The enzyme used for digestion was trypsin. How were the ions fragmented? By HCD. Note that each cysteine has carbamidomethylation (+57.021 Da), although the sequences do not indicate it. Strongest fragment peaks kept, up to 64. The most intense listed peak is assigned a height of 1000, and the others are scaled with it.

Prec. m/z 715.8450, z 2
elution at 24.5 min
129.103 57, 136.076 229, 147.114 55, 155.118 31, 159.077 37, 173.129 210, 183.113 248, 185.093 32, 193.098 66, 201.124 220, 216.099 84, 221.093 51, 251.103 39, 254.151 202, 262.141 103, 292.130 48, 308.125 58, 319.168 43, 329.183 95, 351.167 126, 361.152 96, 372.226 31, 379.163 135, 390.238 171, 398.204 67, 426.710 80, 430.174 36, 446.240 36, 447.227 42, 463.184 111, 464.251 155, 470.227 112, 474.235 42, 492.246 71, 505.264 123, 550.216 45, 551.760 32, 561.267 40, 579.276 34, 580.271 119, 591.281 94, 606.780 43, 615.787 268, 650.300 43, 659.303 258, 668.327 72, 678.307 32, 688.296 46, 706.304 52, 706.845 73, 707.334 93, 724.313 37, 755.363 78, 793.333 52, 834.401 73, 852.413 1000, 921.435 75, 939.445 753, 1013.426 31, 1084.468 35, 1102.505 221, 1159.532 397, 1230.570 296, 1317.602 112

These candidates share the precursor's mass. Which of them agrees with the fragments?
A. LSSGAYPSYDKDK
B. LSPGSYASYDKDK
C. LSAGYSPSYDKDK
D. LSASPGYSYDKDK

Answer: C (LSAGYSPSYDKDK). b and y ions matched to peaks: 14 for A, 11 for B, 22 for C and 13 for D.

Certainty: 99%
Peak identities:
- y1-H2O, 129.103
- immonium Y, 136.076
- y1, 147.114
- internal-SA, 159.077
- a2, 173.129
- b2-H2O, 183.113
- internal-SP, 185.093
- internal-GY-CO, 193.098
- b2, 201.124
- internal-SAG, 216.099
- internal-GY, 221.093
- internal-YS, 251.103
- b3-H2O, 254.151
- y2, 262.141
- internal-AGY, 292.130
- internal-GYS, 308.125
- b4, 329.183
- y3-H2O, 372.226
- internal-SAGY, 379.163
- y3, 390.238
- y7^2, 426.710
- internal-PSYD, 463.184
- a5, 464.251
- y8^2, 470.227
- b5-H2O, 474.235
- b5, 492.246
- y4, 505.264
- y9^2, 551.760
- b6-H2O, 561.267
- b6, 579.276
- y10^2, 580.271
- internal-PSYDK, 591.281
- y11-H2O^2, 606.780
- y11^2, 615.787
- y12-H2O^2, 650.300
- y12^2, 659.303
- y5, 668.327
- internal-PSYDKD, 706.304
- p-H2O^2, 706.845
- p-NH3^2, 707.334
- y6, 755.363
- y7-H2O, 834.401
- y7, 852.413
- y8-H2O, 921.435
- y8, 939.445
- y9, 1102.505
- y10, 1159.532
- y11, 1230.570
- y12, 1317.602